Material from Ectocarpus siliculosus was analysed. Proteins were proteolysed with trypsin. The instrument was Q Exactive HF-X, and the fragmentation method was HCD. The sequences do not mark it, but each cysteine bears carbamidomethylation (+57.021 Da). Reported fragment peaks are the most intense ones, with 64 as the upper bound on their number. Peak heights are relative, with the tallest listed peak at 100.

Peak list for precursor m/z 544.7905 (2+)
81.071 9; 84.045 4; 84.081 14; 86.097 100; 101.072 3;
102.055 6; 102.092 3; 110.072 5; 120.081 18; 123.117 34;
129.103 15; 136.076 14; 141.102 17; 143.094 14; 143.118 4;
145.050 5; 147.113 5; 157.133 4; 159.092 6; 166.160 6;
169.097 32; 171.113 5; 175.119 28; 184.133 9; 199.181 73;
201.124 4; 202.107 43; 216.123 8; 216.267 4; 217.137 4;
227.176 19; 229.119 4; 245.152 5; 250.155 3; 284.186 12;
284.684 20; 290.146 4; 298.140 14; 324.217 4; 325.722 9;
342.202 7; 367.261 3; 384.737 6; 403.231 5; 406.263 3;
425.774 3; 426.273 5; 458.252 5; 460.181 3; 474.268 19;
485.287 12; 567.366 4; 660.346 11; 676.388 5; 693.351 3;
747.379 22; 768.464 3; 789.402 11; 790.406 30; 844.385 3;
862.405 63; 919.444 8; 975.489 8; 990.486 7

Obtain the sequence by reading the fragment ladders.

The precursor m/z of 544.7905 at charge 2+ translates to a neutral mass of 1087.566 Da.

y series, C-terminal residue first, counted from water plus a proton (19.018):
y1 175.119: +156.101 = R
y2 290.146: +115.027 = D
y3 403.231: +113.085 = L/I
y4 474.268: +71.037 = A
y5 660.346: +186.078 = W
y6 747.379: +87.033 = S
y7 862.405: +115.026 = D
y8 975.489: +113.084 = L/I
Delta mass, final y ion to intact peptide (MH+): 113.08 = L/I

Take a proton (1.007) as the start and read the b series from the N-terminus:
b2 227.176: +226.169 = tentatively L/I + L/I
b3 342.202: +115.026 = D

Matched to LLDSWAIDR, 1087.566 Da calc. The masses do not tell L from I, so that choice is not read from the ladders.

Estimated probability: 99%
Peak assignments:
| m/z | ion |
|---|---|
| 86.097 | immonium L/I |
| 159.092 | immonium W |
| 175.119 | y_1 |
| 199.181 | a_2 |
| 201.124 | internal LD-CO |
| 227.176 | b_2 |
| 229.119 | internal LD |
| 290.146 | y_2 |
| 342.202 | b_3 |
| 403.231 | y_3 |
| 460.181 | internal DSWA |
| 474.268 | y_4 |
| 660.346 | y_5 |
| 747.379 | y_6 |
| 862.405 | y_7 |
| 975.489 | y_8 |